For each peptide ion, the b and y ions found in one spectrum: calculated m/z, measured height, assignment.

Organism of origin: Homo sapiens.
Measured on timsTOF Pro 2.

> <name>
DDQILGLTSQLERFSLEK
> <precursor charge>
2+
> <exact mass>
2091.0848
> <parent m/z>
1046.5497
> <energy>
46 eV
276.155|100.0 y_2
359.120|97.4 b_3
472.204|75.9 b_4
642.309|33.6 b_6
1507.812|60.4 y_13
1620.896|28.4 y_14
//

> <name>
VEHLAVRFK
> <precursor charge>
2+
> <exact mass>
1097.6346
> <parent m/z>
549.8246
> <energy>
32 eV
229.118|40.7 b_2
366.177|47.3 b_3
450.282|31.4 y_3
479.261|45.6 b_4
549.351|56.2 y_4
550.298|57.1 b_5
620.388|100.0 y_5
649.367|38.9 b_6
733.472|79.6 y_6
805.468|17.7 b_7
870.531|24.8 y_7
//

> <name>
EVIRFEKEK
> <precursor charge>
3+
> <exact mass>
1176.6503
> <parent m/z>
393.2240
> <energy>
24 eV
404.250|32.0 y_3
418.735|100.0 y_6(2+)
475.277|71.5 y_7(2+)
516.280|75.0 b_8(2+)
524.811|87.8 y_8(2+)
533.293|78.5 y_4
645.372|39.0 b_5
680.361|32.0 y_5
902.509|45.3 b_7
//

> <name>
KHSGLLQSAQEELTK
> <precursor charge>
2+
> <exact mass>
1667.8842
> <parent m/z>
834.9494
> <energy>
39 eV
266.161|75.2 b_2
523.299|68.8 b_5
619.330|76.6 y_5
764.441|100.0 b_7
818.425|49.6 y_7
905.457|41.8 y_8
1146.600|45.4 y_10
1316.706|30.5 y_12
//

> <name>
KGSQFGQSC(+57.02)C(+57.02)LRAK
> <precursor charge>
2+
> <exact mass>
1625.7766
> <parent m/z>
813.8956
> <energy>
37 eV
647.366|100.0 y_5
894.428|98.8 y_7
1079.508|81.0 y_9
1226.577|61.9 y_10
1253.540|97.6 b_11
//

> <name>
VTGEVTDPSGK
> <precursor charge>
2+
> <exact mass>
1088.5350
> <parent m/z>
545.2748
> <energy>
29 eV
258.145|4.9 b_3
387.187|53.3 b_4
388.219|54.4 y_4
503.246|58.8 y_5
604.294|93.9 y_6
702.330|15.9 b_7
703.362|100.0 y_7
832.405|67.0 y_8
889.426|89.0 y_9
990.474|56.6 y_10
//

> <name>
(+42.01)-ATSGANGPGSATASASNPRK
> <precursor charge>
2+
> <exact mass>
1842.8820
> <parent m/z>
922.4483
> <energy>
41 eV
359.156|74.8 b_4
430.193|82.5 b_5
672.379|19.4 y_6
759.411|100.0 y_7
830.448|68.0 y_8
1146.586|51.5 y_12
1243.639|57.3 y_13
1300.660|74.8 y_14
1485.740|62.2 y_16
//

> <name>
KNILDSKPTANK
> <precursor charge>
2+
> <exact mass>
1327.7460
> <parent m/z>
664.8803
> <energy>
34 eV
261.156|93.1 y_2
530.293|73.3 y_5
584.340|54.2 b_5
658.388|68.7 y_6
671.372|32.1 b_6
860.447|40.5 y_8
973.531|80.2 y_9
1086.615|100.0 y_10
//

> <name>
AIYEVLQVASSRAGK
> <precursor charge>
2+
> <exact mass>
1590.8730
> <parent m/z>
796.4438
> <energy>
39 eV
275.171|61.3 y_3
348.192|59.9 b_3
477.234|50.7 b_4
518.305|65.5 y_5
576.303|100.0 b_5
605.337|79.6 y_6
676.374|96.5 y_7
689.387|29.6 b_6
775.442|7.7 y_8
817.445|49.3 b_7
903.501|41.6 y_9
916.514|31.7 b_8
987.551|73.2 b_9
1016.585|38.0 y_10
1115.653|67.6 y_11
1244.696|13.4 y_12
//

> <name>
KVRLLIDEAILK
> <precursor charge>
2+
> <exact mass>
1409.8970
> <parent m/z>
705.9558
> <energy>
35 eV
260.197|100.0 y_2
373.281|56.5 y_3
384.272|80.2 b_3
444.318|74.8 y_4
497.356|76.3 b_4
573.361|73.3 y_5
801.472|51.1 y_7
838.551|41.2 b_7
967.594|77.9 b_8
1027.640|46.6 y_9
1038.631|27.5 b_9
1151.715|78.6 b_10
1264.799|69.5 b_11
//

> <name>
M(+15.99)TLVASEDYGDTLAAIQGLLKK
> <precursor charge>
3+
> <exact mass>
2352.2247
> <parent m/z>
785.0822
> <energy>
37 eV
249.090|76.6 b_2
362.174|85.1 b_3
388.292|79.2 y_3
461.243|59.1 b_4
532.280|100.0 b_5
558.397|59.7 y_5
619.312|31.8 b_6
664.401|94.8 y_13(2+)
686.456|50.6 y_6
745.932|89.0 y_14(2+)
748.355|53.2 b_7
799.540|37.0 y_7
803.446|68.2 y_15(2+)
867.967|74.7 y_16(2+)
870.577|70.8 y_8
911.483|74.7 y_17(2+)
941.614|66.9 y_9
947.002|75.3 y_18(2+)
996.536|39.6 y_19(2+)
1053.078|70.1 y_20(2+)
1103.602|13.0 y_21(2+)
1155.746|54.5 y_11
1198.493|32.5 b_11
1270.773|61.0 y_12
1605.885|54.5 y_15
//

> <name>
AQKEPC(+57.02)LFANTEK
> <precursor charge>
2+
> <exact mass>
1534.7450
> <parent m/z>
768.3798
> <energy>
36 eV
328.198|50.0 b_3
457.241|89.3 b_4
554.293|32.6 b_5
562.283|44.4 y_5
709.352|35.4 y_6
822.436|39.9 y_7
974.476|35.4 b_8
982.466|33.7 y_8
1079.519|100.0 y_9
1208.562|23.6 y_10
1260.604|19.1 b_11
1336.657|24.7 y_11
1389.647|33.2 b_12
//

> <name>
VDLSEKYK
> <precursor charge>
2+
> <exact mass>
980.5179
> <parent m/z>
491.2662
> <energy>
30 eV
310.176|45.2 y_2
438.271|45.2 y_3
544.261|30.9 b_5
567.314|49.3 y_4
654.346|100.0 y_5
767.430|88.0 y_6
835.420|39.2 b_7
882.457|95.4 y_7
//

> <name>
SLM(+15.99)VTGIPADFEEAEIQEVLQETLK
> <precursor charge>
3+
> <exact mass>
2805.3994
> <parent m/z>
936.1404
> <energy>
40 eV
348.159|100.0 b_3
544.303|100.0 y_9(2+)
548.275|53.8 b_5
605.296|67.0 b_6
618.346|89.6 y_5
718.380|75.5 b_7
731.430|60.4 y_6
830.498|38.7 y_7
959.541|34.0 y_8
1045.020|89.6 y_18(2+)
1087.599|38.7 y_9
1148.566|29.2 b_11
//